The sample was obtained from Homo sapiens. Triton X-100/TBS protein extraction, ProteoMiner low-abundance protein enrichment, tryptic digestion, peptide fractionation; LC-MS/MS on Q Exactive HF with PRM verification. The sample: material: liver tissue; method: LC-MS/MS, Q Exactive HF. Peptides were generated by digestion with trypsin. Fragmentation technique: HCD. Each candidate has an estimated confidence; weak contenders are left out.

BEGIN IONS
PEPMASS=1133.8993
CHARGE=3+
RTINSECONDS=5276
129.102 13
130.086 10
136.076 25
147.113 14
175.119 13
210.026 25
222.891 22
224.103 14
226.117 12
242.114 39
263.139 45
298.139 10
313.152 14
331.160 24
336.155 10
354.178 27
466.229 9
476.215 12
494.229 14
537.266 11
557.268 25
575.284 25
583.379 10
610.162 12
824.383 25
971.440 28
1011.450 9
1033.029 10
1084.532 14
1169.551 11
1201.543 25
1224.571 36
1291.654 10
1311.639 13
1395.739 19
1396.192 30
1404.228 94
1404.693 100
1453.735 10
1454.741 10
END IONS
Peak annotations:
147.11  y1
537.27  y4
824.38  y7
971.44  y8
1084.53  y9
1311.64  y11
1291.65  y22^2
1404.23  y24^2
1453.74  y25^2
331.16  b4
494.23  b5
129.10  y1-H2O
130.09  y1-NH3
242.11  b3-H2O
313.15  b4-H2O
476.22  b5-H2O
575.28  b6-H2O
1201.54  b11-H2O
466.23  a5
226.12  internal PQ
263.14  internal YV
336.16  internal TAY
354.18  internal PQQ
136.08  imm Y
Putative peptide: GTTAYVPQQSWIQNGTIKDNILFGTEFNEK
Probability: 0.90
Modified residues: none; Elemental formula: C153H231N39O49; Precursor error: -0.7 ppm; Bond coverage: 10 of 29; From protein: ATP-binding cassette sub-family C member 2 (ABCC2, Q92887); Protein positions: 699-728; Precursor neutral mass: 3398.676 Da